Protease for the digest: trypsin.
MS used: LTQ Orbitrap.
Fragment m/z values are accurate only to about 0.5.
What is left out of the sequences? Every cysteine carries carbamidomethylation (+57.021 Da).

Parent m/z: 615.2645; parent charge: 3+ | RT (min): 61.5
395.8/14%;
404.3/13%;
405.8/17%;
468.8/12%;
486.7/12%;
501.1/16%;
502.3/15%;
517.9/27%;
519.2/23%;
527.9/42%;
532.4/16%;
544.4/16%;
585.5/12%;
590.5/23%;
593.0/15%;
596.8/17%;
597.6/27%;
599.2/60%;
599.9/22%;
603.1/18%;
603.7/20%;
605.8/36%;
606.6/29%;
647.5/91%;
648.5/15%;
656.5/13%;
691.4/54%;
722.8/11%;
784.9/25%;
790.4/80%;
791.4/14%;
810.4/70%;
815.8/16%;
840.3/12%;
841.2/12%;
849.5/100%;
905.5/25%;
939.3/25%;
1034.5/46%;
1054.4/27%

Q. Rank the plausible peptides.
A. HNYEFVDEYDQQEK
Est. probability: 99%

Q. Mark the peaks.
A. y3 at 404.3, y4 at 532.4, y5 at 647.5, y6 at 810.4, y6++ at 405.8, y8 at 1054.4, y8++ at 527.9, b4 at 544.4, b5 at 691.4, b6 at 790.4, b6++ at 395.8, b7 at 905.5, b8 at 1034.5, b8++ at 517.9, b9++ at 599.2, b12++ at 784.9, b13++ at 849.5, b9-H2O++ at 590.5, y5 isotope at 648.5, b6 isotope at 791.4

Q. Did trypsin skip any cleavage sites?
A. Zero.

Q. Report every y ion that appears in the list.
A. y3, y4, y5, y6 and y8.